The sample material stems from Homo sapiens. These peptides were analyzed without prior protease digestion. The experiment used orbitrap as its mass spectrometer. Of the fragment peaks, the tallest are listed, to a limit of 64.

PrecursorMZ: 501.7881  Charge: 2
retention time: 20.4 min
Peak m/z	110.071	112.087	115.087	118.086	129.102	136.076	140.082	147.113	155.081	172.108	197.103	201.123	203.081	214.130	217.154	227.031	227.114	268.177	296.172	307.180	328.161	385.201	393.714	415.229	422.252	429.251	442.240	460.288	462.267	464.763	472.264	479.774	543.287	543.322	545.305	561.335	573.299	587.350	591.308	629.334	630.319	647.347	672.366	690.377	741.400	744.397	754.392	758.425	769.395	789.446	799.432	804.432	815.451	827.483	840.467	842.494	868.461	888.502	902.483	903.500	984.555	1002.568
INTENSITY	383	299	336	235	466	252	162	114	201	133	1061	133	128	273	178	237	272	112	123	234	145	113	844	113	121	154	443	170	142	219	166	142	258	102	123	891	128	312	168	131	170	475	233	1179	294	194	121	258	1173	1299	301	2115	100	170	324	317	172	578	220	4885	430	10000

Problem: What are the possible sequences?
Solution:
#1 GRVETSRVV | 99%

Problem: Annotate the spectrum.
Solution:
112.09 Imm-R-NH3
118.09 y1
197.10 b2-NH3
214.13 b2
217.15 y2
296.17 b3-NH3
385.20 b7-NH3(2+)
393.71 b7(2+)
442.24 b4
460.29 y4
464.76 y8-NH3(2+)
543.29 b5
543.32 y5-H2O
561.34 y5
630.32 b6
672.37 y6-H2O
690.38 y6
769.40 b7-NH3
789.45 y7
868.46 b8-NH3
1002.57 p